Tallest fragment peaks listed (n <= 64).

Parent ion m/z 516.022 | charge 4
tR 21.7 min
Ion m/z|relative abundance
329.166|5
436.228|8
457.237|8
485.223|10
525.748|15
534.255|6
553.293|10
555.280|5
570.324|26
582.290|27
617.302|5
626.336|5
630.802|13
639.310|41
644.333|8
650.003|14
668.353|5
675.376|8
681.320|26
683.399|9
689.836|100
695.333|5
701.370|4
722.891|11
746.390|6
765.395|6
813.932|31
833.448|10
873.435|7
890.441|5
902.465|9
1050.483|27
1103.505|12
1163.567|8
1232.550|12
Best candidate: IKEQAITNLC(+57.02)DRLTEEK (confidence 90%)
PTMs: carbamidomethylation on C10 | Molecular formula: C86H149N25O31S | Share of listed intensity explained: 67% | Bonds covered: 7 of 16 | Neutral mass: 2060.059 Da
Annotated peaks:
- int. KEQA, 457.237
- y(8)^2, 525.748
- b(5)-NH3, 553.293
- b(5), 570.324
- y(9)^2, 582.290
- y(10)-NH3^2, 630.802
- y(10)^2, 639.310
- y(16)^3, 650.003
- y(11)-NH3^2, 681.320
- b(6), 683.399
- y(11)^2, 689.836
- y(12)^2, 746.390
- y(7)-NH3, 873.435
- y(7), 890.441
- y(8), 1050.483
- y(9), 1163.567

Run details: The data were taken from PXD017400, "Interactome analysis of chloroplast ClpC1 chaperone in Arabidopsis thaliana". The sample derives from Arabidopsis thaliana. In vivo substrate trapping of the chloroplast chaperone CLPC1 in Arabidopsis thaliana. Rosette leaf extracts from plants expressing STREPII-tagged CLPC1 wild type or a Walker B trap mutant were affinity purified and analysed by gel-slice LC-MS/MS to find enriched interactors. Conditions of this sample: material: rosette leaf, StrepTactin affinity eluate. Cleavage enzyme: trypsin. Instrument used: Q Exactive.